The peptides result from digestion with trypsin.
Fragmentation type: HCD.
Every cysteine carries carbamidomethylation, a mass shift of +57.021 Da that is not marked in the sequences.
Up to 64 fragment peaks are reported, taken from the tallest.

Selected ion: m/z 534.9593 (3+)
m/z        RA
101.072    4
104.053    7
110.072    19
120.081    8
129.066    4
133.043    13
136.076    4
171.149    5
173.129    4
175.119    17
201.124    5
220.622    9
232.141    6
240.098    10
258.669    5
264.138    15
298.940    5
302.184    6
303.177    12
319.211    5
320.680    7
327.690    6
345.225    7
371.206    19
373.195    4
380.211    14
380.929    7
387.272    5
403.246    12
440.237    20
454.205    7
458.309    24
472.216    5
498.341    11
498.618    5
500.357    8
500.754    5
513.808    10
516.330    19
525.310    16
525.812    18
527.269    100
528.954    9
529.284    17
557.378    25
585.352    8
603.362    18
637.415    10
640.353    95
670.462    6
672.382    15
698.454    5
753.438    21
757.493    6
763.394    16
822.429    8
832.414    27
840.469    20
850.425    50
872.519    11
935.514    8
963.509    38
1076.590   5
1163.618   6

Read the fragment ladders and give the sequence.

The neutral mass calculated from the precursor m/z 534.9593 and charge 3+ is 1601.856 Da.

y ladder (C-terminus first), start = water + proton (19.018):
y1 175.119: +156.101 = R
y2 303.177: +128.058 = Q
y3 440.237: +137.060 = H
y4 527.269: +87.032 = S
y5 640.353: +113.084 = L/I
y6 753.438: +113.085 = L/I
y7 840.469: +87.031 = S
Mass difference, last y ion to MH+: 762.39 = residues left unassigned

b ladder from the N-terminus, baseline proton = 1.007:
b 403.246: +402.239 = residues left unassigned
b 516.330: +113.084 = L/I
b 603.362: +87.032 = S
b 763.394: +160.032 = C(+57.02)
b 850.425: +87.031 = S
b 963.509: +113.084 = L/I
b 1076.590: +113.081 = L/I
b 1163.618: +87.028 = S
The whole peptide (MH+ - H2O) lies 421.23 above the last b ion, matching residues left unassigned

Reading, N- to C-terminus: (402.239 Da)LSCSLLSHQR (unresolved stretches are given as masses). L = Leu or Ile.

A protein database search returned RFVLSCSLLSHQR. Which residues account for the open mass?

402.239: RFV, 402.238 by calculation
Calculated mass 1601.846 Da; observed 1601.856 Da.

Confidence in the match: 99%
Annotation: immonium Q at 101.072 | immonium H at 110.072 | immonium F at 120.081 | immonium C(cam) at 133.043 | internal LS-CO at 173.129 | y1 at 175.119 | internal LS at 201.124 | y3^2 at 220.622 | b4^2 at 258.669 | y4^2 at 264.138 | b5^2 at 302.184 | y2 at 303.177 | y5^2 at 320.680 | b6-H2O^2 at 373.195 | b3 at 403.246 | y3 at 440.237 | y8^2 at 500.754 | b4 at 516.330 | y4 at 527.269 | precursor-H2O^3 at 528.954 | precursor-NH3^3 at 529.284 | b5-H2O at 585.352 | b5 at 603.362 | y5 at 640.353 | y6 at 753.438 | b6 at 763.394 | a7 at 822.429 | b7-H2O at 832.414 | y7 at 840.469 | b7 at 850.425 | a8 at 935.514 | b8 at 963.509 | b9 at 1076.590 | b10 at 1163.618